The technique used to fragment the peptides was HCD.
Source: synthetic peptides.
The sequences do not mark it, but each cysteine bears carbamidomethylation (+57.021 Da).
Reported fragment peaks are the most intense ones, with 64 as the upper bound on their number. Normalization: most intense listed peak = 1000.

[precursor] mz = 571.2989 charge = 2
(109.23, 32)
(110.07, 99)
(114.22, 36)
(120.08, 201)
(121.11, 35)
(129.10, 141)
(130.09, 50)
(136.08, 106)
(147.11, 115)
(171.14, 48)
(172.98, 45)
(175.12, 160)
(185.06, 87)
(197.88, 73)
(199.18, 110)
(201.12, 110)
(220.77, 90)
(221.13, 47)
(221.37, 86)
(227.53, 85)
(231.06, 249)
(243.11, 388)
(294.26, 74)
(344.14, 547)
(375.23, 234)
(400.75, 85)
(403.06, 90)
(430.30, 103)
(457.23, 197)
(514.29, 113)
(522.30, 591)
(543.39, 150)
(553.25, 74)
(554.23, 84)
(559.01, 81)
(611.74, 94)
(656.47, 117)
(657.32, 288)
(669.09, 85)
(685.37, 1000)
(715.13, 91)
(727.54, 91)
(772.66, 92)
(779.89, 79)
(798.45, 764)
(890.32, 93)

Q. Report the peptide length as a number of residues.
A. Number of residues: 9.

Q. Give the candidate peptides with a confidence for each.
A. DDILYFSIR
Reliability: very high, 99%

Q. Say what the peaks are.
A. 685.37 (y5), 798.45 (y6), 522.30 (y4), 344.14 (b3), 231.06 (b2), 375.23 (y3), 120.08 (imm F), 457.23 (b4), 175.12 (y1), 201.12 (int(SI)), 136.08 (imm Y)

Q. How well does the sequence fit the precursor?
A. From the calculated m/z, 571.2980, an error of +1.5 ppm follows.

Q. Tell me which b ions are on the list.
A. b2, b3 and b4.

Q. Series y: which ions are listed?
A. y1, y3, y4, y5 and y6.

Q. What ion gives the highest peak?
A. The ion at m/z 685.37 is y5, corresponding to the last 5 residues (YFSIR), charge 1+.